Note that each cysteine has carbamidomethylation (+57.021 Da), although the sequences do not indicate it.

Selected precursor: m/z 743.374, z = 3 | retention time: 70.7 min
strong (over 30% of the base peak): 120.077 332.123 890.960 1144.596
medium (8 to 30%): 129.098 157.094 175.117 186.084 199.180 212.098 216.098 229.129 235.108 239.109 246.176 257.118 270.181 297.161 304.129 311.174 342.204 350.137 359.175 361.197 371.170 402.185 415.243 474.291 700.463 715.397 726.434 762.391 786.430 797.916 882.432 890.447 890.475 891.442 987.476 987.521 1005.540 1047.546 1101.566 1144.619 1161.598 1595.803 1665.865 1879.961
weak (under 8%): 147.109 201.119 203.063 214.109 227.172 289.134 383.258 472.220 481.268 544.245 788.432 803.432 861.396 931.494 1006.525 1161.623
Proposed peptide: DSFVNAANTFPNFANSVTRR (90%)
PTMs: none
Calculated monoisotopic mass: 2227.0770 Da
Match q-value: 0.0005
Protein: Endochitinase At2g43590 (At2g43590, O24658)
Protein positions: 97-116
Species: Arabidopsis thaliana
Ions assigned: {"y1+": 175.117, "y7+": 803.432, "y10+": 1161.623, "y13++": 762.391, "y14++": 797.916, "y15+": 1665.865, "y16++": 890.447, "b2+": 203.063, "b3+": 350.137, "y3-NH3+": 415.243, "y6-NH3+": 715.397, "y7-NH3+": 786.430, "y9-NH3+": 1047.546, "y10-NH3+": 1144.596, "b3-H2O+": 332.123, "int FPN": 359.175, "int NAAN": 371.170}

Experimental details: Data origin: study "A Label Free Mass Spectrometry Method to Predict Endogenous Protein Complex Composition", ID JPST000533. Origin (species): Arabidopsis thaliana. Protein correlation profiling of native soluble leaf extracts from Arabidopsis to predict the composition of endogenous protein complexes. RuBisCO-depleted cytosol-enriched extracts from two biological replicates were separated by size exclusion and ion exchange chromatography, and each fraction was analysed by label-free LC-MS/MS; elution profiles were clustered to predict complexes. The digest was prepared with trypsin.